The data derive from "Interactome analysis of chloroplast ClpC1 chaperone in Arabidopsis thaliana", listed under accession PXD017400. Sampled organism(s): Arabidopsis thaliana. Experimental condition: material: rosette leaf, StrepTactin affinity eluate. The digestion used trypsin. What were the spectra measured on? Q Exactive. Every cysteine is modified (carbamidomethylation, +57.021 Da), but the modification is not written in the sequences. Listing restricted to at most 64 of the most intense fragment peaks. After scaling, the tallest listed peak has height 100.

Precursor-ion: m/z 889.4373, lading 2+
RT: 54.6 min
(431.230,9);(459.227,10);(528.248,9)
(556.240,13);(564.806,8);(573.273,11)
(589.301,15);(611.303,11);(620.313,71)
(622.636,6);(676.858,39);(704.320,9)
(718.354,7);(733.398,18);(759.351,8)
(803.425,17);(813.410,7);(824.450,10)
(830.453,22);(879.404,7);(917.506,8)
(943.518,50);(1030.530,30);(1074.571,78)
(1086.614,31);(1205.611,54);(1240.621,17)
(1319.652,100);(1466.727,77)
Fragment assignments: {"y5": 589.301, "y7 +QI": 830.453, "y8 +L": 943.518, "y9 +M": 1074.571, "y10 +M": 1205.611, "y11 +N": 1319.652, "y12 +F": 1466.727, "b4": 459.227, "b5 +N": 573.273, "b6 +M": 704.320, "y7-NH3": 813.410, "b5-NH3": 556.240, "a4": 431.230}
Best match: PDVFNMMLQILEDGR (99%)
Modifications: none
Molecular formula: C77H124N20O24S2
Backbone bonds with an ion: 7 of 14
Precursor neutral mass: 1776.860 Da
Termini: one end was not made by the enzyme
Stretches of unproven order: P1-V3, Q9-I10, L11-R15